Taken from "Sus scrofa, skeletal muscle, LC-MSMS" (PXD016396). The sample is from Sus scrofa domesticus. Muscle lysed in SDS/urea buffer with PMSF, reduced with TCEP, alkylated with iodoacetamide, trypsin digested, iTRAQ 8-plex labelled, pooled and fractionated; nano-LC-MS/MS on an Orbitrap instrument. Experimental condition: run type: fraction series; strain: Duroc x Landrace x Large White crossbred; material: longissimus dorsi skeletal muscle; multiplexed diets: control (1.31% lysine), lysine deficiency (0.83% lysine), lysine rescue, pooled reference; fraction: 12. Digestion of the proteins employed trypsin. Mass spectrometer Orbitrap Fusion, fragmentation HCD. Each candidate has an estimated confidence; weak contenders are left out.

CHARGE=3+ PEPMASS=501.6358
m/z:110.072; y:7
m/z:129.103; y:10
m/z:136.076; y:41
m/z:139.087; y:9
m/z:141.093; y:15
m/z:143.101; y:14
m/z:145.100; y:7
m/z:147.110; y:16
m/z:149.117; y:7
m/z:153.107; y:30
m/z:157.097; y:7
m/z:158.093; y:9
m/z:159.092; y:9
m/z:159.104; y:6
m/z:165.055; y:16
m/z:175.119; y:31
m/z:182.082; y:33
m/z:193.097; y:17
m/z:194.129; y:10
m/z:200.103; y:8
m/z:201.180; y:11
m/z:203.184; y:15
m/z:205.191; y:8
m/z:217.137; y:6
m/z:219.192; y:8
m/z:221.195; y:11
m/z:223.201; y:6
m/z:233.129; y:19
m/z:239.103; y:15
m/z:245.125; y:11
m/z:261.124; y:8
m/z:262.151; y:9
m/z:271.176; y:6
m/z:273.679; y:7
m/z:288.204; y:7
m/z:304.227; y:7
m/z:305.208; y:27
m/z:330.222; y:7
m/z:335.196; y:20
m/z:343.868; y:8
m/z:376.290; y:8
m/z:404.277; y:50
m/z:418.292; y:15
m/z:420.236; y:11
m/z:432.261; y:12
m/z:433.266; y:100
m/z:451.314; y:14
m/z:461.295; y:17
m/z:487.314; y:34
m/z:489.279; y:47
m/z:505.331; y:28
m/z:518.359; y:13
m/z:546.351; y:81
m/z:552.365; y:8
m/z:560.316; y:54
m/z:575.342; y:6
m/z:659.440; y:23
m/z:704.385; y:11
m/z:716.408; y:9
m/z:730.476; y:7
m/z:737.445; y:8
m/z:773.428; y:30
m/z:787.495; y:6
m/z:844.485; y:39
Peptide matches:
#1 (+304.21)-QLLAGGVAGAVSR, probability 0.99
Modifications: an iTRAQ 8-plex tag on the N-terminus | Error: -1.8 ppm | Cleavages seen: 10 of 12 | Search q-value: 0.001 | Measured neutral mass: 1501.886 Da | Stretches of unproven order: G6-V7, A10-V11
Ions assigned:
175.119 y1
262.151 y2
432.261 y4
489.279 y5
560.316 y6
716.408 y8
773.428 y9
433.266 b1
546.351 b2
659.440 b3
730.476 b4
787.495 b5
158.093 y1-NH3
245.125 y2-NH3
518.359 a2
200.103 internal AGA